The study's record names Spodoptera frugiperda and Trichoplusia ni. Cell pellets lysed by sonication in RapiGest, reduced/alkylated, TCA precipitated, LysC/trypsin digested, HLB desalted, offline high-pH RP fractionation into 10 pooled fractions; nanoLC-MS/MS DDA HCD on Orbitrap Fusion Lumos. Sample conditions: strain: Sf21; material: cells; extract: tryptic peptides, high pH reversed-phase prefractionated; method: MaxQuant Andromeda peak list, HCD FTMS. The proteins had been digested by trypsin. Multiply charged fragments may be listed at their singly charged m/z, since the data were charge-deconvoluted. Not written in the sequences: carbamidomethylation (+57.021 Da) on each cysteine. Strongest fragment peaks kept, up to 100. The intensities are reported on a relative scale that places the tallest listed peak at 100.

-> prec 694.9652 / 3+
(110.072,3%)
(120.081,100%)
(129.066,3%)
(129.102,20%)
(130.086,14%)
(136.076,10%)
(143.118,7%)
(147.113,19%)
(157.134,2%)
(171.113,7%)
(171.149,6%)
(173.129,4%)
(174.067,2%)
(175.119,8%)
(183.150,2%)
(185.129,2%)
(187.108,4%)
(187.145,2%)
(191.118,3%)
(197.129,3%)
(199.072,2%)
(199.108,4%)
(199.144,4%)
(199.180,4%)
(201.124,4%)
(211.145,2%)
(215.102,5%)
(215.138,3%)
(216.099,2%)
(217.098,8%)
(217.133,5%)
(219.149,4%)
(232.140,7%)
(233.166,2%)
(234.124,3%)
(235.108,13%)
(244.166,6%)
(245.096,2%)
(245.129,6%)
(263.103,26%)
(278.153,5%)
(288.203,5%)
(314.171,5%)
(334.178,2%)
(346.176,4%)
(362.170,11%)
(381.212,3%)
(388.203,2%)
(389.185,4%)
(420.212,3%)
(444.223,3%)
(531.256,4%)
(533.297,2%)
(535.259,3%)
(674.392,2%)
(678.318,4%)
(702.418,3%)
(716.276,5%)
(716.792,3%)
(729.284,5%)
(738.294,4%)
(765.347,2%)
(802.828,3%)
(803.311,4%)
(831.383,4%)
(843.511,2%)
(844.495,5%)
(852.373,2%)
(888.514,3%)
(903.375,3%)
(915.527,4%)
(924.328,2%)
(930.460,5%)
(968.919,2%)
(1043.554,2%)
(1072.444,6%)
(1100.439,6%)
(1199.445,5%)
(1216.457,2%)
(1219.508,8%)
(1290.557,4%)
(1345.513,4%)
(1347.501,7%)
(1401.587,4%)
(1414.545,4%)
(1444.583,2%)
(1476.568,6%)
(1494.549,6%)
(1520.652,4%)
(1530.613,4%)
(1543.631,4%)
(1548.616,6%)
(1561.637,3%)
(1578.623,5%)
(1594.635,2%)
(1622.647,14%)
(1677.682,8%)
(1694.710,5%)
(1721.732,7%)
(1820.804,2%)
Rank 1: FDVVFPENNFATEEQMK, carrying a calcium ion in place of two protons (+37.947 Da) at an undetermined site
Confidence in the match: 0.90
From protein: DnaJ homolog subfamily A member 2 (SFRICE015690.2, A0A2H1W8L9)
Species: Spodoptera frugiperda
Peak identities: imm. F at 120.08, y1-H2O at 129.10, y1-NH3 at 130.09, y1 at 147.11, internal-VV-CO at 171.15, internal-DV-CO at 187.11, internal-VV at 199.14, internal-DV at 215.10, internal-FP-CO at 217.13, a2 at 235.11, b2-H2O at 245.10, internal-FP at 245.13, b2 at 263.10, y2 at 278.15, internal-DVV at 314.17, a3 at 334.18, b3 at 362.17, y3-H2O at 388.20, y3-NH3 at 389.19, y4 at 535.26, y12-H2O++ at 729.28, y12++ at 738.29, y6 at 765.35, y13-H2O++ at 802.83, y13-NH3++ at 803.31, y14-H2O++ at 852.37, a9 at 1072.44, b9 at 1100.44, b12-H2O at 1401.59, b13-H2O at 1530.61, b13 at 1548.62, y13 at 1622.65, b14 at 1677.68, y14 at 1721.73, y15 at 1820.80